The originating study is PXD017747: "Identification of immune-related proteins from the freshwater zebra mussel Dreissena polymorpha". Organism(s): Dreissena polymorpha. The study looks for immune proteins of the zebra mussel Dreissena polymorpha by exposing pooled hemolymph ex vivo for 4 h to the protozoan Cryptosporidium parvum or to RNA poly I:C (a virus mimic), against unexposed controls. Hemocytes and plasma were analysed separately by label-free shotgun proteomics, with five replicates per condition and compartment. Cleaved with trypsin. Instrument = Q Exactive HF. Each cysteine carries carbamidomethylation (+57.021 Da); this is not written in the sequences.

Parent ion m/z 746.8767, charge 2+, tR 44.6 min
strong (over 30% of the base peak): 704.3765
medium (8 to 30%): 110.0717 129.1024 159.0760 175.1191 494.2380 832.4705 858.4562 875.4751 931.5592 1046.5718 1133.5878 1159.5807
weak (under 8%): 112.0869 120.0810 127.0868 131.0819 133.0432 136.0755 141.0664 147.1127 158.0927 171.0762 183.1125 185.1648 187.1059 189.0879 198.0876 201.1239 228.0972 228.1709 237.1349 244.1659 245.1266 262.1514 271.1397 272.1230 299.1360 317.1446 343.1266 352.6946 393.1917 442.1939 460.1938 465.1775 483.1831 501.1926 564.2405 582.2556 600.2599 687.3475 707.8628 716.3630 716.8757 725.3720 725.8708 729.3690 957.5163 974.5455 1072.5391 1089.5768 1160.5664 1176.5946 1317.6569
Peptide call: GTGTSDVK[Carbamyl]PLTMSR
Certainty: 90%
Modified residues: carbamylation on K8; Molecular formula: C60H105N19O23S; Theoretical neutral mass: 1491.7351 Da; Mass error: +2.5 ppm; Share of listed intensity explained: 61%; Bonds covered: 10 of 13; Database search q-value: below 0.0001; From protein: Fibrinogen C-terminal domain-containing protein (DPMN_051348, A0A9D4CIY8); Protein positions: 94-107; Observed mass: 1491.739 Da
Assignments:
* 112.0869 = immonium R-NH3
* 131.0819 = a2
* 141.0664 = b2-H2O
* 158.0927 = y1-NH3
* 159.0760 = b2
* 171.0762 = internal TS-H2O
* 175.1191 = y1
* 189.0879 = internal TS
* 198.0876 = b3-H2O
* 245.1266 = y2-NH3
* 262.1514 = y2
* 299.1360 = b4-H2O
* 317.1446 = b4
* 393.1917 = y3
* 494.2380 = y4
* 501.1926 = b6-H2O
* 600.2599 = b7-H2O
* 687.3475 = y6-NH3
* 704.3765 = y6
* 858.4562 = y7-NH3
* 875.4751 = y7
* 957.5163 = y8-NH3
* 974.5455 = y8
* 1072.5391 = y9-NH3
* 1089.5768 = y9
* 1159.5807 = y10-NH3
* 1176.5946 = y10
* 1317.6569 = y12-NH3